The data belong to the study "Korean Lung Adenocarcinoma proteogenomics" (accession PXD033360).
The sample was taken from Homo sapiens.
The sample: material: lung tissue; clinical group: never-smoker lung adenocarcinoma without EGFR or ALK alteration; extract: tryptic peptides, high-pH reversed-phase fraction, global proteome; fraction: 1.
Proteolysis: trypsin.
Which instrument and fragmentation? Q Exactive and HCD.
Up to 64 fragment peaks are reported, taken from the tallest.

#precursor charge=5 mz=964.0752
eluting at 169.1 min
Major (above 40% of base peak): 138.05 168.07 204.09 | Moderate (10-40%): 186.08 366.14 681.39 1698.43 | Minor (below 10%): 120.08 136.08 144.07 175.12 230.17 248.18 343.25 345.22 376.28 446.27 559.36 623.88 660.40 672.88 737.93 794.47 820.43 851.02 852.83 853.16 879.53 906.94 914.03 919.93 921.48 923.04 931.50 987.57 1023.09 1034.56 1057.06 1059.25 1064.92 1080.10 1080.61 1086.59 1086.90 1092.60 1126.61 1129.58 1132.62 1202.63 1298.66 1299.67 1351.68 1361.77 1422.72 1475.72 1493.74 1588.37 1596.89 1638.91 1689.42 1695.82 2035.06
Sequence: [TMT6plex]-LSLHRPALEDLLLGSEAN[Glycan:HexNAc4Hex5]LTC[Carbamidomethyl]TLTGLR via the M+1 peak
Reliability: 90%
Molecular formula: C198[13C]4H341N42[15N]O88S; Backbone bonds with an ion: 18 of 26; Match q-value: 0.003; Neutral mass: 4815.340 Da (M+1 peak); Residues the ladder does not order: S2-E9, G25-L26
Fragment annotation:
175.12 y(1)+
345.22 y(3)+
446.27 y(4)+
559.36 y(5)+
660.40 y(6)+
820.43 y(7)+
921.48 y(8)+
1034.56 y(9)+
343.25 b(1)+
623.88 b(9)++
1361.77 b(10)+
681.39 b(10)++
737.93 b(11)++
794.47 b(12)++
851.02 b(13)++
879.53 b(14)++
923.04 b(15)++
987.57 b(16)++
1023.09 b(17)++
1080.10 b(18)++
1475.72 y(14)-NH3+
672.88 b(10)-NH3++
914.03 b(15)-H2O++
138.05 HexNAc fragment oxonium
144.07 HexNAc fragment oxonium
168.07 HexNAc-2H2O oxonium
186.08 HexNAc-H2O oxonium
204.09 HexNAc oxonium
366.14 HexHexNAc oxonium
1064.92 Y0+++
1132.62 Y1+++
1596.89 Y0++
1698.43 Y1++
230.17 whole tag
1080.61 b(18)++ isotope